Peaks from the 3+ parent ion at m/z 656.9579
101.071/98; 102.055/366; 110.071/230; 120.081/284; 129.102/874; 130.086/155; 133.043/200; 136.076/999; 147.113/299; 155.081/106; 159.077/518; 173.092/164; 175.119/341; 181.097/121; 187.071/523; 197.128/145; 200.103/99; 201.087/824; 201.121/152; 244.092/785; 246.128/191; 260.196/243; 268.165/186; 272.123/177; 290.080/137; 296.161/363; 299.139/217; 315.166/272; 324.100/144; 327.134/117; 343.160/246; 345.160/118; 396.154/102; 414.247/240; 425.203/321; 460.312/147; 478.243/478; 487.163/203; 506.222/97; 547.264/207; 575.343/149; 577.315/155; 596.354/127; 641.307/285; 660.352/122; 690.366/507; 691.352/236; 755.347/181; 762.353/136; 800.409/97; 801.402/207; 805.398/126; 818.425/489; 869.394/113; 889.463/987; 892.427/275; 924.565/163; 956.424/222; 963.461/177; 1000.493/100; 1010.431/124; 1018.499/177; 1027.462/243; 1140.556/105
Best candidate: DAGVYYC(cam)LASNNYGM(ox)VR (confidence 99%)
Calculated mass: 1967.8506 Da | Precursor error: +0.7 ppm | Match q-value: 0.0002 | Source protein: Contactin-1 (Cntn1, P12960) | Taxon: Mus musculus | Stretches of unproven order: D1-A2, Y6-L8, G14-V16
Peak annotations: 133.04 = C(cam) immonium; 136.08 = Y immonium; 159.08 = a2; 175.12 = y1; 187.07 = b2; 244.09 = b3; 315.17 = a4; 343.16 = b4; 345.16 = internal-C(cam)LA; 414.25 = y4-CH4SO; 478.24 = y4; 487.16 = internal-YYC(cam); 506.22 = b5; 641.31 = y5; 691.35 = y6-CH4SO; 755.35 = y6; 805.40 = y7-CH4SO; 869.39 = y7; 892.43 = y8-CH4SO; 956.42 = y8; 963.46 = y9-CH4SO; 1010.43 = y9-NH3; 1027.46 = y9

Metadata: Sample organism: Mus musculus. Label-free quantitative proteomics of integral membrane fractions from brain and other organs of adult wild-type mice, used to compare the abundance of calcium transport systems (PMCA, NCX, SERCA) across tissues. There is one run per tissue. Sample conditions: genotype: wild type; material: forebrain; extract: integral membrane fraction (carbonate-extracted); time: adult. Enzymatic digestion was performed using trypsin.